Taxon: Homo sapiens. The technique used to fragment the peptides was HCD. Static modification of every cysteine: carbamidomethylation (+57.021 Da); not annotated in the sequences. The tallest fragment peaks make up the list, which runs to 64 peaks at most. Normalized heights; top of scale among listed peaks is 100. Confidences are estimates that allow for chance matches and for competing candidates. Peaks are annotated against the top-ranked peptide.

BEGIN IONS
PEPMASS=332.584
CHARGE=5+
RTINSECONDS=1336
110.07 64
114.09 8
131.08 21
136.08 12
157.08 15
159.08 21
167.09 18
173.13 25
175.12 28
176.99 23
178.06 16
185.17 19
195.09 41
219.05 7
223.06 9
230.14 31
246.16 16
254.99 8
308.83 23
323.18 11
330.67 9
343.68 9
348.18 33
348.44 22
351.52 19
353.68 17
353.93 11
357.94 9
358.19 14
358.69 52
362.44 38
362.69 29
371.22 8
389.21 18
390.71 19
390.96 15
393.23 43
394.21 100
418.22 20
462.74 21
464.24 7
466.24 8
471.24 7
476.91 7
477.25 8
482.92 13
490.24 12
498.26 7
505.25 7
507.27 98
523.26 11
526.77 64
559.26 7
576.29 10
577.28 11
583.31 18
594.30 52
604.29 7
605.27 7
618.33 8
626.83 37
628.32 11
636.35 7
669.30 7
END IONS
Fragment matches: 175.12: y1 +R, 230.14: y4^2 +AGR, 323.18: y6^2 +GE, 358.69: y7^2 +A, 394.21: y8^2 +A, 462.74: y9^2 +H, 308.83: y9^3, 498.26: y10^2 +A, 526.77: y11^2 +G, 351.52: y11^3, 583.31: y12^2 +L, 389.21: y12^3, 626.83: y13^2 +S, 418.22: y13^3, 482.92: y15^3 +GH, 371.22: y3-NH3, 628.32: y6-NH3, 185.17: a2, 167.09: internal GH-CO, 195.09: internal GH, 110.07: imm(H)
Top hit: VIGHSLGAHAAGEAGRR
Probability correct: 99%
Modifications: none
Theoretical neutral mass: 1657.8761 Da
Intensity explained: 46%
Species: Homo sapiens
Observed mass: 1657.884 Da
Residues whose order the peaks leave open: V1-I2, G3-H4, G12-E13, A14-R16